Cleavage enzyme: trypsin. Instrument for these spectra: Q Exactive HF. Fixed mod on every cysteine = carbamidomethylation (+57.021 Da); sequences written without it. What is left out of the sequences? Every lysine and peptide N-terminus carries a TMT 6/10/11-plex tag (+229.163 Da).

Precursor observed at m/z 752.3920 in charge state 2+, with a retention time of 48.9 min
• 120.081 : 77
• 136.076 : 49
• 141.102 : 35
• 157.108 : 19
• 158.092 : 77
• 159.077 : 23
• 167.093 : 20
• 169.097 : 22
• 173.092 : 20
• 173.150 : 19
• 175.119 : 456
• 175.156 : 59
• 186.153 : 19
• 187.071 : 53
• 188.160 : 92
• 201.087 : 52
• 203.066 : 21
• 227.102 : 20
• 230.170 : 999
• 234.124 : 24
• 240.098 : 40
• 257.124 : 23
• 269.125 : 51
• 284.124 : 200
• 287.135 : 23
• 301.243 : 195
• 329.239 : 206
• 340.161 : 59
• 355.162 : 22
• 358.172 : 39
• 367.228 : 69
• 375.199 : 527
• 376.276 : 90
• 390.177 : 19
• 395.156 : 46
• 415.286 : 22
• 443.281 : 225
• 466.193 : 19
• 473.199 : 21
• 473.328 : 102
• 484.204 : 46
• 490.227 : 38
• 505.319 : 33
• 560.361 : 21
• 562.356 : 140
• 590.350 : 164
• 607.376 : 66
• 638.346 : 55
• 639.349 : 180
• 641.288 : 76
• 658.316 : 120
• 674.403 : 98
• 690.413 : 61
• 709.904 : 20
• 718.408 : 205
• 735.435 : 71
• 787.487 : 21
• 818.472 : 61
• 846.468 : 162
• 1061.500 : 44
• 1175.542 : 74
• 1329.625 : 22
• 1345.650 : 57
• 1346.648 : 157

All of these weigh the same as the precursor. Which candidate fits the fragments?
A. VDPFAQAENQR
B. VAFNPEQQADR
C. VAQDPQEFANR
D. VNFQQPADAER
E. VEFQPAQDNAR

Answer: D
Looking at matched b and y ions, we get 3 for A, 3 for B, 3 for C, 11 for D and 3 for E.

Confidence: very strong
Explained peaks:
230.170  intact tag
375.199  y3
175.119  y1
443.281  b2
329.239  b1
718.408  b4
284.124  internal PAD
301.243  a1
590.350  b3
846.468  b5
562.356  a3
658.316  y6
120.081  Imm-F
158.092  y1-NH3
641.288  y6-NH3
1175.542  y10
690.413  a4
818.472  a5
187.071  internal AD
201.087  internal AE
484.204  internal PADAE
1061.500  y9
358.172  y3-NH3
490.227  y4
141.102  internal PA-CO
257.124  internal QQ
287.135  y2-NH3
159.077  internal AD-CO
169.097  internal PA
415.286  a2
355.162  internal PADA
473.199  y4-NH3
173.092  internal AE-CO
157.108  y1-H2O
390.177  internal NFQ